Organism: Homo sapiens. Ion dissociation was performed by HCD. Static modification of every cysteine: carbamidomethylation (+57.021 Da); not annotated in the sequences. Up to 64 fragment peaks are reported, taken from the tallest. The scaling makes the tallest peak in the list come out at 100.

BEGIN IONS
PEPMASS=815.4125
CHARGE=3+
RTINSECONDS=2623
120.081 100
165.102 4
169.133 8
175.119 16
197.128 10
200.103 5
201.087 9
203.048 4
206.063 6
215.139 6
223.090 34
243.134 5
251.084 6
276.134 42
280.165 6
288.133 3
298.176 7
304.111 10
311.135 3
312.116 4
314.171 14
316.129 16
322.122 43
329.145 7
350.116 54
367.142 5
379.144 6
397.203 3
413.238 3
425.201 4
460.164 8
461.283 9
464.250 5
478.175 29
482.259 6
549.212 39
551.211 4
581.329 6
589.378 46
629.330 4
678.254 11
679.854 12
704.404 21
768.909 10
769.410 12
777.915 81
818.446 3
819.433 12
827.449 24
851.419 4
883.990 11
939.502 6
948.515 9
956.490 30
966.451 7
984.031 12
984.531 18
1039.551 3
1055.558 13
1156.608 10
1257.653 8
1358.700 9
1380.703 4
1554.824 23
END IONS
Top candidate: [Acetyl]-CFQAEIVPVTTTVHDDKGTKR, near certain
Calculated monoisotopic mass: 2443.2166 Da; Share of listed intensity explained: 86%; Precursor neutral mass: 2443.216 Da; Residues whose order the peaks leave open: P8-V9, G18-K20
Fragment matches: 120.081 immonium F | 169.133 int VP-CO | 175.119 y1 | 197.128 int VP | 200.103 int QA | 201.087 int AE | 203.048 b1 | 215.139 int EI-CO | 243.134 int EI | 276.134 int FQ | 280.165 int PVT-H2O | 298.176 int PVT | 311.135 int QAE-H2O | 314.171 int AEI | 322.122 a2 | 329.145 int QAE | 350.116 b2 | 413.238 int AEIV | 460.164 b3-H2O | 461.283 y4 | 478.175 b3 | 549.212 b4 | 589.378 y5 | 629.330 y11^2 | 678.254 b5 | 679.854 y12^2 | 704.404 y6 | 768.909 y14-H2O^2 | 769.410 y14-H2O^2 13C | 777.915 y14^2 | 818.446 y15-H2O^2 | 819.433 y7 | 827.449 y15^2 | 883.990 y16^2 | 939.502 y17-H2O^2 | 948.515 y17^2 | 956.490 y8 | 984.031 y18^2 | 984.531 y18^2 13C | 1039.551 y19-NH3^2 | 1055.558 y9 | 1156.608 y10 | 1257.653 y11 | 1358.700 y12 | 1554.824 y14